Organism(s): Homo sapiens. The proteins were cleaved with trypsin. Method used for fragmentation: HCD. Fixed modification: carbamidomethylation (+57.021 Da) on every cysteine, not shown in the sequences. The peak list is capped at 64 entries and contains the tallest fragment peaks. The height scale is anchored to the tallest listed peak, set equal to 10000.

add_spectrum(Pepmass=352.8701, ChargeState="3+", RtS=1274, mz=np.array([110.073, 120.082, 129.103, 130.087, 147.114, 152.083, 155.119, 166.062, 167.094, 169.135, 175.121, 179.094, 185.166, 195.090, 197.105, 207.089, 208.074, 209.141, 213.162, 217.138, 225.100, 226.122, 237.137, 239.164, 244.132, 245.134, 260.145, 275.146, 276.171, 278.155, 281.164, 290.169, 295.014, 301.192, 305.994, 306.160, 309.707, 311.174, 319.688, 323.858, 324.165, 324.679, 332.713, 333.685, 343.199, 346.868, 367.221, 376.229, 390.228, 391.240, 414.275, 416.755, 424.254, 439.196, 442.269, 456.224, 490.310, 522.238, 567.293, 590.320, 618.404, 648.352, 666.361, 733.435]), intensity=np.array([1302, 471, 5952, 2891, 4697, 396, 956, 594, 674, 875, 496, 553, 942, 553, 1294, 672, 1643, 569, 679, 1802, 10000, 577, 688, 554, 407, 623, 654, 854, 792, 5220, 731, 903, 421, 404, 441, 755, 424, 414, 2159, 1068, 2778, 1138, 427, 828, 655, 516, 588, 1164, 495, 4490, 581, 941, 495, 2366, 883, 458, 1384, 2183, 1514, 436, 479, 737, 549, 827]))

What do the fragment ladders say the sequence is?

The precursor ion at m/z 352.8701 carries charge 3+, so its neutral mass is 1055.588 Da.

With water plus a proton (19.018) as the starting point, the y ladder from the C-terminus reads:
y1 147.114: +128.096 = K
y2 278.155: +131.041 = M
y3 391.240: +113.085 = L/I
y4 490.310: +99.070 = V
y5 618.404: +128.094 = K
y6 733.435: +115.031 = D
MH+ exceeds the last y ion by 323.16, corresponding to residues not identified by this step

With a proton (1.007) as the starting point, the b ladder from the N-terminus reads:
b2 225.100: +224.093 = tentatively H + S, order unknown
b3 324.165: +99.065 = V
b4 439.196: +115.031 = D
b5 567.293: +128.097 = K
b6 666.361: +99.068 = V
Subtracting water and the last b ion from MH+: 372.22 = residues not identified by this step

So far the sequence reads [224.093 Da]VDKVLMK, with masses in place of the unread parts. L = Leu or Ile.

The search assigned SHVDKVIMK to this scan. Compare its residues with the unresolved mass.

224.093 = SH (calculated 224.091)
Total: 1055.580 Da calculated, 1055.588 Da from the precursor.

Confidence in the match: almost certain
Peak annotations: y1 147.114 | y2 278.155 | y3 391.240 | y4 490.310 | y5 618.404 | y5++ 309.707 | y6 733.435 | y6++ 367.221 | y7++ 416.755 | y8+++ 323.858 | b2 225.100 | b3 324.165 | b4 439.196 | b5 567.293 | b6 666.361 | b6++ 333.685 | b7++ 390.228 | y1-H2O 129.103 | y1-NH3 130.087 | y2-H2O 260.145 | y5-NH3++ 301.192 | b2-H2O 207.089 | b3-H2O 306.160 | b5-H2O++ 275.146 | b6-H2O 648.352 | b6-H2O++ 324.679 | a2 197.105 | prec-H2O+++ 346.868 | int(VI-CO) 185.166 | int(HV-CO) 209.141 | int(VI) 213.162 | int(IM-CO) 217.138 | int(HV) 237.137 | int(DK) 244.132 | int(IM) 245.134 | int(VDK) 343.199 | int(VDKV) 442.269 | imm H 110.073